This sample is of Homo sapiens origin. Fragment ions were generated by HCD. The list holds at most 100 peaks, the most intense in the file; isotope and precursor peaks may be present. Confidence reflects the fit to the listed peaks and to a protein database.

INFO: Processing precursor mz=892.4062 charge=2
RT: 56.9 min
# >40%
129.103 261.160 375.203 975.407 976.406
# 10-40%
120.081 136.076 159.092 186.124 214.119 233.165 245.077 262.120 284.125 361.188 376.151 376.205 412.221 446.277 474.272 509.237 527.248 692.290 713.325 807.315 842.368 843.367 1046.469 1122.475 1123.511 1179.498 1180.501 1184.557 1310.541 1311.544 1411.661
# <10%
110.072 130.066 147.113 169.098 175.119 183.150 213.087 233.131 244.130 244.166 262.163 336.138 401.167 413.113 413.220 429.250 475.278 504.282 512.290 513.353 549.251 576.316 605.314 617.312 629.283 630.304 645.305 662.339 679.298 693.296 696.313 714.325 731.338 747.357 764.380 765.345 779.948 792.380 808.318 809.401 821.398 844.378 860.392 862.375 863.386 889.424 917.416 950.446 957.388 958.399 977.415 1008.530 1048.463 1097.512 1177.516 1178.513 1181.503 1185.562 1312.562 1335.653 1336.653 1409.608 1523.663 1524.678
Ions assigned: 692.290: y5, 807.315: y6, 975.407: y8, 1122.475: y9, 1179.498: y10, 1310.541: y11, 1409.608: y12, 1523.663: y13, 261.160: b2, 375.203: b3, 474.272: b4, 605.314: b5, 662.339: b6, 809.401: b7, 1335.653: b12, 245.077: y2-18, 957.388: y8-18, 645.305: b6-17, 792.380: b7-17, 889.424: b8-17, 233.165: a2, 446.277: a4, 169.098: int(PA), 186.124: int(NV-28), 214.119: int(NV), 244.130: int(DK), 262.120: int(FN), 284.125: int(PAD), 336.138: int(MGF), 361.188: int(FNV), 412.221: int(PADK), 527.248: int(PADKD), 713.325: int(PADKDW), 120.081: Imm-F, 159.092: Imm-W, 262.163: b2 isotope, 376.205: b3 isotope, 475.278: b4 isotope, 693.296: y5 isotope, 714.325: int(PADKDW) isotope, 808.318: y6 isotope, 958.399: y8-18 isotope, 976.406: y8 isotope, 977.415: y8 2nd isotope, 1180.501: y10 isotope, 1181.503: y10 2nd isotope, 1311.544: y11 isotope, 1336.653: b12 isotope, 1524.678: y13 isotope
Peptide matches:
1. IFNVMGFPADKDWED (confident)
Modified residues: none
Molecular formula: C82H114N18O25S
Calculated mass: 1782.7923 Da
Precursor error: +3.1 ppm
Explained intensity: 67%
Residues whose order the peaks leave open: I1-F2, P8-A9, K11-D12, W13-D15